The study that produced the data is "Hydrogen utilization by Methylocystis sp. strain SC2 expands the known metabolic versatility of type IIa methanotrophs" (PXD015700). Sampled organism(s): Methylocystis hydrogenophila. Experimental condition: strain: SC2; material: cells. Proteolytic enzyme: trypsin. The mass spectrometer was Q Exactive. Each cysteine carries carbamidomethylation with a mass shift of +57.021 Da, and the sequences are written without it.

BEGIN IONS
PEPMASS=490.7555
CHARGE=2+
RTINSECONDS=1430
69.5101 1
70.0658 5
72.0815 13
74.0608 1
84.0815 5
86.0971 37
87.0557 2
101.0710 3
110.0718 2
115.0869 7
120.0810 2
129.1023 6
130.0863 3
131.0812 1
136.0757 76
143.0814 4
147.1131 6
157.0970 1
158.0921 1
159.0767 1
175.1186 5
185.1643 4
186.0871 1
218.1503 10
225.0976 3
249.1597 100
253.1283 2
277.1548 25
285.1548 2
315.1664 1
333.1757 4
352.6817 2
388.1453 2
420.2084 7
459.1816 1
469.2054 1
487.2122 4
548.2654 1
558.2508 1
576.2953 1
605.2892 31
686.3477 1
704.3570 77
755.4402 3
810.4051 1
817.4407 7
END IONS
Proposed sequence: YIVGQSDAK - 0.99
Modified residues: none | Chemical formula: C43H69N11O15 | Mass error: -1.0 ppm | Backbone bonds with an ion: 8 of 8 | From protein: ATP-dependent protease ATPase subunit HslU (hslU, A0ABX6EKX8) | Location: 16-24
What each peak is: a2 (249.1597), y7 (704.3570), immonium Y (136.0757), immonium L/I (86.0971), y6 (605.2892), b2 (277.1548), immonium V (72.0815), y2 (218.1503), y4 (420.2084), y8 (817.4407), y1-H2O (129.1023), y1 (147.1131), immonium K-NH3 (84.0815), y3 (333.1757), y1-NH3 (130.0863), immonium Q (101.0710), y7++ (352.6817), int(GQSD) (388.1453), int(VGQ) (285.1548), int(GQ) (186.0871), int(GQ-CO) (158.0921), int(VG) (157.0970), y5 (548.2654), y7-H2O (686.3477), y3-H2O (315.1664)